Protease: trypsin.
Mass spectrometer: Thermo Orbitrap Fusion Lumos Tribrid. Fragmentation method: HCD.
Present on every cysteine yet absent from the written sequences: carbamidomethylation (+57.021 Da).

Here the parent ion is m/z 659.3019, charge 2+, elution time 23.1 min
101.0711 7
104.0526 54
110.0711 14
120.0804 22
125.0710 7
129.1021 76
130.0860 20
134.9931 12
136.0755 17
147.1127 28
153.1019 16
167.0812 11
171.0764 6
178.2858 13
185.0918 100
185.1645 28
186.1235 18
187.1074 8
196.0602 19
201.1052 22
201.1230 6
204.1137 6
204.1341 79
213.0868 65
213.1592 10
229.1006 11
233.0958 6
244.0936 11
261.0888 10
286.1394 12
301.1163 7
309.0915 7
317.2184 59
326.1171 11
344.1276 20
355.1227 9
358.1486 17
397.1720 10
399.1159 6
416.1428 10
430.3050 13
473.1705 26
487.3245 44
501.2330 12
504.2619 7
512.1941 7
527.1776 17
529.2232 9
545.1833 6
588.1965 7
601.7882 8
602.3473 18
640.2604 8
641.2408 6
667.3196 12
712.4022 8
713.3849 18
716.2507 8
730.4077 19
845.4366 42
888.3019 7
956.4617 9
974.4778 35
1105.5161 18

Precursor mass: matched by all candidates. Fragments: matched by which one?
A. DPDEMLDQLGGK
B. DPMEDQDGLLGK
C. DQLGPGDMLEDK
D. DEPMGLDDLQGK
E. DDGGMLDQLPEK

B = DPMEDQDGLLGK.

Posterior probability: 0.99
Fragment assignments: a2 (185.0918) | y2 (204.1341) | y1-H2O (129.1021) | b2 (213.0868) | y3 (317.2184) | imm. M (104.0526) | y5 (487.3245) | y8 (845.4366) | y9 (974.4778) | y1 (147.1127) | b4 (473.1705) | int PM-CO (201.1052) | b3 (344.1276) | y1-NH3 (130.0860) | y7 (730.4077) | y6 (602.3473) | y2-H2O (186.1235) | y7-NH3 (713.3849) | y10 (1105.5161) | y4 (430.3050) | int DGL (286.1394) | b3-H2O (326.1171) | int DQ (244.0936) | int PM (229.1006) | int DQDG (416.1428) | int ME (261.0888) | y9-H2O (956.4617) | y11++ (601.7882) | b6 (716.2507) | y7-H2O (712.4022) | y2-NH3 (187.1074) | int QDG (301.1163) | b8 (888.3019) | b5 (588.1965) | imm. Q (101.0711) | int ME-CO (233.0958)